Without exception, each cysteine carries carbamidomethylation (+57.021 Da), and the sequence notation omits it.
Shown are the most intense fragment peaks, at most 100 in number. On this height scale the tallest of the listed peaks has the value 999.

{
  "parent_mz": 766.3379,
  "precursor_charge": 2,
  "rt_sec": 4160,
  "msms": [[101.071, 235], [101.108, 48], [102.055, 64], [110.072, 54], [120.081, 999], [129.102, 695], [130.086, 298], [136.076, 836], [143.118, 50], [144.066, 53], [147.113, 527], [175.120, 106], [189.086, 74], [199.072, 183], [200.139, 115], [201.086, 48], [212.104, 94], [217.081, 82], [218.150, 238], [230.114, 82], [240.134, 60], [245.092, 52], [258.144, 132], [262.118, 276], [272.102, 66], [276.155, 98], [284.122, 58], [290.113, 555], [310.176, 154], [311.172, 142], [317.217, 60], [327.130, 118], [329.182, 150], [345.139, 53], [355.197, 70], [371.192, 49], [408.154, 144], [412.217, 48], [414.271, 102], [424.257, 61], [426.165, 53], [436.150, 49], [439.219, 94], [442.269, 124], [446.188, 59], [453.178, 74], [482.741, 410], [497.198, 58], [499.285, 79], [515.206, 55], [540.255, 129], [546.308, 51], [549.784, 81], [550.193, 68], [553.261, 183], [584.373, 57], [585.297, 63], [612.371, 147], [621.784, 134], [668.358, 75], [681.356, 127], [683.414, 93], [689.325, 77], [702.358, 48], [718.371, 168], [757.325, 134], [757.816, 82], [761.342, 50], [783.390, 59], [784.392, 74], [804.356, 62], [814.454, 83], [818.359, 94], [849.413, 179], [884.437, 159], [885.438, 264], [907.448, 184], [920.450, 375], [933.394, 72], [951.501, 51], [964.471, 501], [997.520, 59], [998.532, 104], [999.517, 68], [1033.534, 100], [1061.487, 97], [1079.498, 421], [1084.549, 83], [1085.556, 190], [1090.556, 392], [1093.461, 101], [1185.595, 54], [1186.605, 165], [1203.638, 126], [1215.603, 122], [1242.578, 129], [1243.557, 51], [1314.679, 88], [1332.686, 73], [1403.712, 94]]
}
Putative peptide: (+27.99)-NFYDGPEKNYEK
Confidence: leaning, 65%
Fragment ions: 120.08: immonium F, 136.08: immonium Y, 129.10: y1-H2O+, 290.11: b2+, 147.11: y1+, 964.47: y8+, 1079.50: y9+, 482.74: y8++, 130.09: y1-NH3+, 262.12: a2+, 907.45: y7+, 553.26: y4+, 621.78: y10++, 757.33: precursor-H2O++, 258.14: y2-H2O+, 1242.58: y10+, 540.26: y9++, 681.36: y5+, 1093.46: b9+, 276.16: y2+, 1061.49: y9-H2O+, 439.22: y3+, 757.82: precursor-NH3++, 453.18: b3+, 355.20: int PEK, 550.19: b4-H2O+, 272.10: b2-H2O+, 102.06: immonium E, 284.12: int GPE, 426.17: int FYD, 761.34: int PEKNYE, 436.15: b3-NH3+, 101.11: immonium K, 412.22: int GPEK

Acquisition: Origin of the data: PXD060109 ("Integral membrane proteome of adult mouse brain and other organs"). organism=Mus musculus. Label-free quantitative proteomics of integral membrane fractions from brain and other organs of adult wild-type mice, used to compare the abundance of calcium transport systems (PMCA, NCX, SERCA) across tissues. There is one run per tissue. The protease here was trypsin.